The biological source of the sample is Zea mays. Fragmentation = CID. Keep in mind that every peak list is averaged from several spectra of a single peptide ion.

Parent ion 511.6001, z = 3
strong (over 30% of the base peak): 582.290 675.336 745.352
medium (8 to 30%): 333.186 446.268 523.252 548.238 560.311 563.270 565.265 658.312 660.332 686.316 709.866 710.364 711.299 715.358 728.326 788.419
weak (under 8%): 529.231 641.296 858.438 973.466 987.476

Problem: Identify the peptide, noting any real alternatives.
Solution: {"NVRPDYLN[Deamidated]NIWK": "high"}

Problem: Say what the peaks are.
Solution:
* 333.186 = y2+
* 446.268 = y3+
* 529.231 = int N[Deamidated]NIW
* 560.311 = y4+
* 565.265 = b5-NH3+
* 582.290 = b5+
* 658.312 = y5-NH3+
* 660.332 = y10++
* 675.336 = y5+
* 709.866 = y11++
* 710.364 = y11++ isotope
* 728.326 = b6-NH3+
* 745.352 = b6+
* 788.419 = y6+
* 858.438 = b7+
* 973.466 = b8+

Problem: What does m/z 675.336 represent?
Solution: The ion y5+ accounts for m/z 675.336: the last 5 residues (NNIWK), charge 1+.

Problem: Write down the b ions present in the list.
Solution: b5, b6, b7 and b8.

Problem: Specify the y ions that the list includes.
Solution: y2, y3, y4, y5, y6, y10 and y11.